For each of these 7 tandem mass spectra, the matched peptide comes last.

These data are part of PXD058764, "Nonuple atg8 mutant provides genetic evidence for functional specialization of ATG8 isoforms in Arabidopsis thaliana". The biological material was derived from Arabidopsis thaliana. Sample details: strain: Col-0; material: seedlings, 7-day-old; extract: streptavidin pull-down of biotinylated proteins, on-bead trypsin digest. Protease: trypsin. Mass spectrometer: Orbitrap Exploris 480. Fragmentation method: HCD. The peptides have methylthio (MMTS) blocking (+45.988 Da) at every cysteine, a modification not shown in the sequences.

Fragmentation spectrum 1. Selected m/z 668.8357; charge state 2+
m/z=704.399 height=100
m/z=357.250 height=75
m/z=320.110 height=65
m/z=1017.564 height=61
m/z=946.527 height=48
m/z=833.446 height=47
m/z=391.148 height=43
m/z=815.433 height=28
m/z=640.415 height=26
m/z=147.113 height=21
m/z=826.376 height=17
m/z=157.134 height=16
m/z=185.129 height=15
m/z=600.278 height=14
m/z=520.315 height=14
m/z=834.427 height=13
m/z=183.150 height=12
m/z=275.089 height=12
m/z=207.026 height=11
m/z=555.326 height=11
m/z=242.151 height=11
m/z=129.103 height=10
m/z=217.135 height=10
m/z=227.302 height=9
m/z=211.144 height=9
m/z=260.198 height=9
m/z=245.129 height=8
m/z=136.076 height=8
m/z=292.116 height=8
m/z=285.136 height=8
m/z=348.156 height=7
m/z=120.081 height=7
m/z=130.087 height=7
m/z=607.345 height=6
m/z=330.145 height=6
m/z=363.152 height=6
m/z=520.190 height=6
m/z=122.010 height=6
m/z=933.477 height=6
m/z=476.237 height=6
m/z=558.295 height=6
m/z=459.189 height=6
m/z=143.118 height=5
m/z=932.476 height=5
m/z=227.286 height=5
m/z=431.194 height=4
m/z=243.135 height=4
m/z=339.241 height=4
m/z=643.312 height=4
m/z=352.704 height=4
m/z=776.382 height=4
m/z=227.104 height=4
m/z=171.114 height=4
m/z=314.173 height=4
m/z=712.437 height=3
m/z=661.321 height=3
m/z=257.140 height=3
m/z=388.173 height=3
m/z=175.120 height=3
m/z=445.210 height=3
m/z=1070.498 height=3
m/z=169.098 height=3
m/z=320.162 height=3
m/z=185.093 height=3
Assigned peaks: 122.01 = a1, 129.10 = y1-H2O, 130.09 = y1-NH3, 136.08 = Imm-Y, 143.12 = int GI-CO, 147.11 = y1, 157.13 = int IA-CO, 171.11 = int GI, 183.15 = int PI-CO, 185.09 = int PS, 185.13 = int IA, 207.03 = b2, 211.14 = int PI, 227.10 = int EP, 242.15 = int GIA, 243.14 = int IE, 260.20 = y2, 292.12 = a3, 314.17 = int AIE, 320.11 = b3, 330.15 = int PSY-H2O, 339.24 = y3-H2O, 348.16 = int PSY, 352.70 = y6++, 357.25 = y3, 363.15 = a4, 391.15 = b4, 445.21 = int PSYP, 520.32 = y4, 558.30 = int PSYPI, 607.35 = y5, 704.40 = y6, 815.43 = y7-H2O, 833.45 = y7, 946.53 = y8, 1017.56 = y9
Best match: CGIAIEPSYPIK
Confidence: 99%
Runners-up: none found
Molecular formula: C60H97N13O17S2 | Error: +0.1 ppm

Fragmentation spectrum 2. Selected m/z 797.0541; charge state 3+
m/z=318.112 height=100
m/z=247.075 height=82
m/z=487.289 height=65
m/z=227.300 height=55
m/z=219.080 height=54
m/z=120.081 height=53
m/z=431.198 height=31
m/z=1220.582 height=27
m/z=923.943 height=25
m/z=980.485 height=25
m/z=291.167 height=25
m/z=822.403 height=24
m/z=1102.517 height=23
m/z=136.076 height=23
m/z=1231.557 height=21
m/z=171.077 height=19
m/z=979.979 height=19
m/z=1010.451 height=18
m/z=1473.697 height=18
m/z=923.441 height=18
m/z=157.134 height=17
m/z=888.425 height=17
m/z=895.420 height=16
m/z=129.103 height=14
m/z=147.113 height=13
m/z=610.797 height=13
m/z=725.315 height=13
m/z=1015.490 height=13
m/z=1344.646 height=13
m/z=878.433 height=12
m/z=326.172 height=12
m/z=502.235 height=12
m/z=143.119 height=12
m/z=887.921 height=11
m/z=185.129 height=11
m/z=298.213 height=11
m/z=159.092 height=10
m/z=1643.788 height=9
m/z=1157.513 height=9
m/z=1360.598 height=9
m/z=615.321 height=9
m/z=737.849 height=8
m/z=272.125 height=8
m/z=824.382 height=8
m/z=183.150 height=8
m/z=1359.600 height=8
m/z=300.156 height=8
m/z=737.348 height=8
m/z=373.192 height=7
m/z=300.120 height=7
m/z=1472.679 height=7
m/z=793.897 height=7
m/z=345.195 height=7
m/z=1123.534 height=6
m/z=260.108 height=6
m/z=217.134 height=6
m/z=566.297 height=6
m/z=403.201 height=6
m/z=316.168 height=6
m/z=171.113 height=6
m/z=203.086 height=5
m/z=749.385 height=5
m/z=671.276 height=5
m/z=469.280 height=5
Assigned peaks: 120.08 = Imm-F, 129.10 = y1-H2O, 143.12 = int GI-CO, 147.11 = y1, 157.13 = int AI-CO, 171.11 = int GI, 185.13 = int AI, 203.09 = int MA, 219.08 = a2, 247.08 = b2, 260.11 = int AMG, 291.17 = y3, 298.21 = int AII, 300.16 = int GIE, 316.17 = int MAI, 318.11 = b3, 373.19 = int IAMG, 403.20 = a4, 431.20 = b4, 469.28 = y5-H2O, 487.29 = y5, 615.32 = b6, 737.35 = y13++, 737.85 = y13++ iso1, 749.39 = y7, 793.90 = y14++, 822.40 = y15++, 878.43 = y8, 887.92 = y16++, 888.43 = y16++ iso1, 923.44 = y17++, 923.94 = y17++ iso1, 979.98 = y18++, 980.49 = y18++ iso1, 1015.49 = y9, 1102.52 = y10, 1231.56 = y11, 1344.65 = y12, 1473.70 = y13, 1643.79 = y15
Best match: DMAIIAMGIEIESHEFDPVGSK
Confidence: 99%
Runners-up: none found
Molecular formula: C104H165N25O35S2 | Error: +2.6 ppm | From protein: Glutathione S-transferase F6 (GSTF6, P42760)

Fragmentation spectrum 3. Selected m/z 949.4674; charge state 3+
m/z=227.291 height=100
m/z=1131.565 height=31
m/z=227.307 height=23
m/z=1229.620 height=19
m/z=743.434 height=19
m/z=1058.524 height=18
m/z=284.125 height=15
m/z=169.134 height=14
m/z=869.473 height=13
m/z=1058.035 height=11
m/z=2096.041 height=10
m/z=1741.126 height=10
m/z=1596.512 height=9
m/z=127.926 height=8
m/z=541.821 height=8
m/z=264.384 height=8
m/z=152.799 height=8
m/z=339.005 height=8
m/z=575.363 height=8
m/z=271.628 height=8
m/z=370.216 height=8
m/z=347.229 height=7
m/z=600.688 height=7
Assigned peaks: 284.13 = b3-H2O, 347.23 = y3, 743.43 = y7, 869.47 = y15++, 1058.04 = y18++, 1131.57 = y19++, 1229.62 = y21++
Best match: VDSSPVFCIDNRPGFYFIPDALSLK
Confidence: 90%
Runners-up: none found
Molecular formula: C131H196N30O37S2 | Error: -0.5 ppm | From protein: DNA N(6)-methyladenine demethylase ALKBH1A (ALKBH1A, Q9SA98)

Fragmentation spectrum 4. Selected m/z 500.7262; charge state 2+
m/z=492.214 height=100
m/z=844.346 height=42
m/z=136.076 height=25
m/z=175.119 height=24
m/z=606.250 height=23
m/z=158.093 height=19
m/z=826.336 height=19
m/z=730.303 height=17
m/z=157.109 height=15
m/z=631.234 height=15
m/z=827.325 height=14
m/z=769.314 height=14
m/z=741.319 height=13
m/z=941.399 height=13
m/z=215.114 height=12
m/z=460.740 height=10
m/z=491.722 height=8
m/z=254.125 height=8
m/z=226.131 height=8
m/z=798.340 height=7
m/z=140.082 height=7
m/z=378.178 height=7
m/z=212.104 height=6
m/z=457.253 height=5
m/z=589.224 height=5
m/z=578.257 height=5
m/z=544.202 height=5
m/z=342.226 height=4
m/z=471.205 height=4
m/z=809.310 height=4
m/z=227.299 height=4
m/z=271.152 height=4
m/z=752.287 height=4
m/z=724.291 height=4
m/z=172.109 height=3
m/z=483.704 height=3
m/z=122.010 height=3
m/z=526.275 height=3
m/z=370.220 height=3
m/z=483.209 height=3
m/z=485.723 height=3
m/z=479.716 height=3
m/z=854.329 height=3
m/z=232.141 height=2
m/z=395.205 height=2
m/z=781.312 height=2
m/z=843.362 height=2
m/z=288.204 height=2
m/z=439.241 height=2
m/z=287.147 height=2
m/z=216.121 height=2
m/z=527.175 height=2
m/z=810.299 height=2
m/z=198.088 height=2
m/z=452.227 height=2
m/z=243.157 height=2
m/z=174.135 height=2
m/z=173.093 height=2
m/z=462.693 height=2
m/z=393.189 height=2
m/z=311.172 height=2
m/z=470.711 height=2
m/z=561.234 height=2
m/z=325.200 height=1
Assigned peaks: 136.08 = Imm-Y, 157.11 = y1-H2O, 158.09 = y1-NH3, 175.12 = y1, 215.11 = y2-NH3, 232.14 = y2, 243.16 = a2, 254.13 = b2-NH3, 271.15 = b2, 342.23 = a3, 370.22 = b3, 378.18 = y3-NH3, 395.21 = y3, 439.24 = b4-H2O, 457.25 = b4, 491.72 = p-H2O++, 492.21 = p-NH3++, 527.18 = y4-NH3, 544.20 = y4, 578.26 = a5, 589.22 = b5-NH3, 606.25 = b5, 631.23 = y5, 730.30 = y6, 741.32 = a6, 752.29 = b6-NH3, 769.31 = b6, 798.34 = a7, 809.31 = b7-NH3, 826.34 = b7, 827.33 = y7-NH3, 844.35 = y7
Best match: RNVSCYGR
Confidence: 99%
Runners-up: none found
Molecular formula: C39H65N15O12S2 | Error: -0.0 ppm | From protein: Sucrose-phosphate synthase 1 (SPS1, Q94BT0)

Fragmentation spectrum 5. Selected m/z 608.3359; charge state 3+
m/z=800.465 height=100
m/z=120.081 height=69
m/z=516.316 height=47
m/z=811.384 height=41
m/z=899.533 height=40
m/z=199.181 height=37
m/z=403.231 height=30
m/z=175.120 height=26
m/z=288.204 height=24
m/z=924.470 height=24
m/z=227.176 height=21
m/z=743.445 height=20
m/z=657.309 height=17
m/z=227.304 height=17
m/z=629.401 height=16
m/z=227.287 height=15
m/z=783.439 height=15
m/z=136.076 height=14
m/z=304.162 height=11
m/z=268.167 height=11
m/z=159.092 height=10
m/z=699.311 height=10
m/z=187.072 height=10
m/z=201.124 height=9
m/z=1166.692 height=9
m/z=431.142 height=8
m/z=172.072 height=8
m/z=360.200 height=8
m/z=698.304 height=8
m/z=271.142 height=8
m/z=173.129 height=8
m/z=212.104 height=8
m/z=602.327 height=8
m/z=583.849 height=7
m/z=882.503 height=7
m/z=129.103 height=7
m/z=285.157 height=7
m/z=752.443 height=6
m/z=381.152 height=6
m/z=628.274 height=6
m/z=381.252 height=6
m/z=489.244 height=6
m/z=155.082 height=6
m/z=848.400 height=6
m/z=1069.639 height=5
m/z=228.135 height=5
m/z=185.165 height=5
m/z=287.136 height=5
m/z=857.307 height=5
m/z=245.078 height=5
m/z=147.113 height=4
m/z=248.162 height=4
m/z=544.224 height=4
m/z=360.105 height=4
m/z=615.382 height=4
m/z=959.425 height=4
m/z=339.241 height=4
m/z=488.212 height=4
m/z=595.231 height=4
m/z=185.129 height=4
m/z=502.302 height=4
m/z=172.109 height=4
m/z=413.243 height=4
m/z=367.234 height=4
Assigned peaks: 155.08 = int PG, 172.07 = int GN, 175.12 = y1, 185.13 = int LA, 187.07 = int AD, 199.18 = a2, 227.18 = b2, 228.14 = int NL, 245.08 = int DE, 268.17 = int PGL, 271.14 = int VGN, 285.16 = int GNL, 287.14 = y2-NH3, 304.16 = y2, 360.11 = int DED, 367.23 = int PGLV, 403.23 = y3, 413.24 = b4, 431.14 = int ADED, 516.32 = y4, 583.85 = y11++, 602.33 = p-H2O+++, 629.40 = y5, 657.31 = b6, 743.45 = y6, 783.44 = y7-NH3, 800.47 = y7, 811.38 = b8, 882.50 = y8-NH3, 899.53 = y8, 924.47 = b9, 1069.64 = y10, 1166.69 = y11
Best match: LLADEDPGLVGNLLVER
Confidence: 99%
Runners-up: none found
Molecular formula: C80H135N21O27 | Error: +1.2 ppm

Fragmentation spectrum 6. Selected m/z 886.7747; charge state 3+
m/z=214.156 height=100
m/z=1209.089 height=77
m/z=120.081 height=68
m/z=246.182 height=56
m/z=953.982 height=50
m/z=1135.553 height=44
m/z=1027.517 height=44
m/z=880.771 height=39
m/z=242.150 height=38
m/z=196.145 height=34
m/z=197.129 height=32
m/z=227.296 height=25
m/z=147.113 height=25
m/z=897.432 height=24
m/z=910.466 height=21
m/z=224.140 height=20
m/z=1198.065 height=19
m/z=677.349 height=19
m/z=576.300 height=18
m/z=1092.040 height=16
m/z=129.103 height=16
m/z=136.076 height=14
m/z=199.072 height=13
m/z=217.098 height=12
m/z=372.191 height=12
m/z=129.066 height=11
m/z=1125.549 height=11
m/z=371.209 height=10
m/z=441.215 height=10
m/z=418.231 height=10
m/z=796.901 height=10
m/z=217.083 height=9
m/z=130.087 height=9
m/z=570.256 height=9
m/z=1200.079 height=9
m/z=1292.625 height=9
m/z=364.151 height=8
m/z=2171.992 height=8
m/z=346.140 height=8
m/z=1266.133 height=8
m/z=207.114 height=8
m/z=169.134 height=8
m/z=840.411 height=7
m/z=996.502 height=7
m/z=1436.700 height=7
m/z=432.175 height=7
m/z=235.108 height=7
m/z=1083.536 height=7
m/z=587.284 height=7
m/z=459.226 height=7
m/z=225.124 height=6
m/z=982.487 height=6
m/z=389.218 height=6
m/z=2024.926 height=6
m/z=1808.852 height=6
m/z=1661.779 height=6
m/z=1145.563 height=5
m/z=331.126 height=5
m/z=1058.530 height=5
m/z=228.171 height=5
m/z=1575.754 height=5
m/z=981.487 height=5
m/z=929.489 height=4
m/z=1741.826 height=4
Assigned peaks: 120.08 = Imm-F, 129.10 = y1-H2O, 130.09 = y1-NH3, 136.08 = Imm-Y, 147.11 = y1, 169.13 = int PV-CO, 197.13 = int PV, 199.07 = int SE-H2O, 207.11 = int FS-CO, 214.16 = a2, 217.08 = int SE, 217.10 = int FS-H2O, 224.14 = b2-H2O, 225.12 = b2-NH3, 228.17 = y2-H2O, 235.11 = int FS, 242.15 = b2, 246.18 = y2, 331.13 = int GTGD, 346.14 = int FSE-H2O, 364.15 = int FSE, 371.21 = b3-H2O, 372.19 = b3-NH3, 389.22 = b3, 418.23 = y4, 459.23 = b4-NH3, 576.30 = y6, 587.28 = b5-H2O, 677.35 = y7, 796.90 = y15++, 840.41 = y8, 880.77 = p-H2O+++, 897.43 = y9, 910.47 = y18++, 953.98 = y19++, 982.49 = b18-H2O++, 996.50 = y10, 1027.52 = y20++, 1092.04 = y21++, 1125.55 = y11, 1135.55 = y22++, 1198.07 = b23-H2O++, 1200.08 = y23-H2O++, 1209.09 = y23++, 1436.70 = y14
Best match: QIFSEFSGGIRPVDEVGYTGTGDVK
Confidence: 99%
Runners-up: none found
Molecular formula: C118H180N30O40 | Error: +1.9 ppm

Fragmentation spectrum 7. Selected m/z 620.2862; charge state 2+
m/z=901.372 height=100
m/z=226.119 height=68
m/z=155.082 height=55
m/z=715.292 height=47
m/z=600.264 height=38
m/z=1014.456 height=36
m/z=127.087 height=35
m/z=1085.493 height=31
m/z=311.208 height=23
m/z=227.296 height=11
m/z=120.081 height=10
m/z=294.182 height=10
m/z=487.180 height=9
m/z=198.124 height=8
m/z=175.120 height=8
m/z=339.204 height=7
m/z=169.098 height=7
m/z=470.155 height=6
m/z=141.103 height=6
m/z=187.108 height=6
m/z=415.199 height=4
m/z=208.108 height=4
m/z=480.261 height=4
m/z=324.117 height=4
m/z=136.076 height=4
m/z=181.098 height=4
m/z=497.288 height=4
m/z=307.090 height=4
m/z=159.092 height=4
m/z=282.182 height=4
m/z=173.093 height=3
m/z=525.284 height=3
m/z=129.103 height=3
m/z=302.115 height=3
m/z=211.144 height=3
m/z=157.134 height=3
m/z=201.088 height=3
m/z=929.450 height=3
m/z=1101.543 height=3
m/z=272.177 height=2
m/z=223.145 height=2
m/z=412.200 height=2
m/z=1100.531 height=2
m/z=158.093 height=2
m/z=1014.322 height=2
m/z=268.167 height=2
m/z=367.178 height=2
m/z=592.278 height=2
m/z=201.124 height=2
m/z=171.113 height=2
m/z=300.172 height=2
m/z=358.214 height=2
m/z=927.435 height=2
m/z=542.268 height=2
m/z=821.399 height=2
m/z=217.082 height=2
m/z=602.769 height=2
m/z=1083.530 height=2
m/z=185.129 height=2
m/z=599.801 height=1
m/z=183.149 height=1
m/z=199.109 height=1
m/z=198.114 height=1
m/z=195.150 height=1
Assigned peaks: 127.09 = a2, 136.08 = Imm-Y, 141.10 = int PA-CO, 155.08 = b2, 157.13 = int AL-CO, 158.09 = y1-NH3, 159.09 = Imm-W, 169.10 = int PA, 175.12 = y1, 185.13 = int AL, 198.12 = a3, 208.11 = b3-H2O, 226.12 = b3, 272.18 = int LW-CO, 282.18 = int PAL, 300.17 = int LW, 302.12 = int WD, 307.09 = y2-NH3, 311.21 = a4, 324.12 = y2, 339.20 = b4, 415.20 = int LWD, 470.16 = y3-NH3, 487.18 = y3, 497.29 = a5, 525.28 = b5, 600.26 = y4, 715.29 = y5, 901.37 = y6, 1014.46 = y7, 1085.49 = y8
Best match: GPALWDIYCR
Confidence: 99%
Runners-up: none found
Molecular formula: C56H82N14O14S2 | Error: +0.2 ppm